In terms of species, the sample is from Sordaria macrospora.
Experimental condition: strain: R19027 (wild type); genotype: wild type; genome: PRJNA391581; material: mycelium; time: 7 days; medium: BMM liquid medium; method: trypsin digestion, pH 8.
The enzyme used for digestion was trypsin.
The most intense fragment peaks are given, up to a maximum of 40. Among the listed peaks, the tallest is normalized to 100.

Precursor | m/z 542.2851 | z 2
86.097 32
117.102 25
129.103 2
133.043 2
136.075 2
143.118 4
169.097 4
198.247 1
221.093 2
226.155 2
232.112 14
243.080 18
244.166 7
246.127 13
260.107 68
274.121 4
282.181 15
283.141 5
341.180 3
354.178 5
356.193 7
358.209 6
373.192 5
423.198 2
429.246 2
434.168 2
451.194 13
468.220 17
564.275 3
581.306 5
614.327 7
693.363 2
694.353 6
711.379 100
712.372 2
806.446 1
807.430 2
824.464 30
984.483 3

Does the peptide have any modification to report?
Yes, the peptide bears carbamidomethylation on C2.

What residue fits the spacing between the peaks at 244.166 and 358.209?
Delta = 114.043; match: asparagine (N) (residue mass 114.043).

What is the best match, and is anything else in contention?
VC(+57.02)LPANANPK
Match confidence: almost certain
Other candidates: none in contention

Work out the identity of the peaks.
ion	m/z
Imm-L/I	86.10
y1-H2O	129.10
Imm-C(cam)	133.04
int PA	169.10
y2-H2O	226.16
a2	232.11
y2	244.17
int C(+57.02)L-CO	246.13
b2	260.11
int C(+57.02)L	274.12
int LPA	282.18
int PAN	283.14
y3-NH3	341.18
int PANA	354.18
y7(2+)	356.19
y3	358.21
b3	373.19
y4	429.25
int PANAN	468.22
y6	614.33
y7-NH3	694.35
y7	711.38
y8-NH3	807.43
y8	824.46